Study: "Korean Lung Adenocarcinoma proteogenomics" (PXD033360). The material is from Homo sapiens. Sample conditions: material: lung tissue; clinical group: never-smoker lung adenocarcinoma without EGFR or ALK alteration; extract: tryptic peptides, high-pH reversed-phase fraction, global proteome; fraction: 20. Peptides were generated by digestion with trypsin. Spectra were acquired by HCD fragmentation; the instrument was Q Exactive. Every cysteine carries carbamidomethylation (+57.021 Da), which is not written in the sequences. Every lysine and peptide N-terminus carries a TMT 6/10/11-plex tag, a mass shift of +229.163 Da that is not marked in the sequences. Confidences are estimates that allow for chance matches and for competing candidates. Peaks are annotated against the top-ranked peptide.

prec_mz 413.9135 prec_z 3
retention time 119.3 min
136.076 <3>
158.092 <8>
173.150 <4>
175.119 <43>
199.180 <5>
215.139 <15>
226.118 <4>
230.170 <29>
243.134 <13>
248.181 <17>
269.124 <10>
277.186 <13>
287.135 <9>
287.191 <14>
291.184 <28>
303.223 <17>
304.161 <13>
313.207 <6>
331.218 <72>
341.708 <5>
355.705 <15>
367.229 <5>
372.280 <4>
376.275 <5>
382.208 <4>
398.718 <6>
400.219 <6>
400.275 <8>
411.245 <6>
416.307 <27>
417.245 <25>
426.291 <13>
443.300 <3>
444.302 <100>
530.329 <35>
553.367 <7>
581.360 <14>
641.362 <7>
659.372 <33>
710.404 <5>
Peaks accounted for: 175.119 [y1]; 304.161 [y2]; 417.245 [y3]; 530.329 [y4]; 659.372 [y5]; 398.718 [y6^2]; 331.218 [b1]; 444.302 [b2]; 581.360 [b3]; 291.184 [b3^2]; 710.404 [b4]; 355.705 [b4^2]; 158.092 [y1-NH3]; 287.135 [y2-NH3]; 400.219 [y3-NH3]; 641.362 [y5-H2O]; 426.291 [b2-H2O]; 303.223 [a1]; 416.307 [a2]; 553.367 [a3]; 215.139 [int EL-CO]; 243.134 [int EL]; 230.170 [tag ion]
Best hit: TLHELLER 99%
PTMs: only the fixed ones; Molecular formula: C52[13C]4H95N14[15N]O16; Precursor mass error: +0.1 ppm; Share of listed intensity explained: 82%; Bonds covered: 7 of 7; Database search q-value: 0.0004; From protein: SAM and SH3 domain-containing protein 3 (SASH3, O75995); Protein positions: 256-263; Taxon: Homo sapiens; Neutral mass: 1238.719 Da; Order not shown by the fragments: none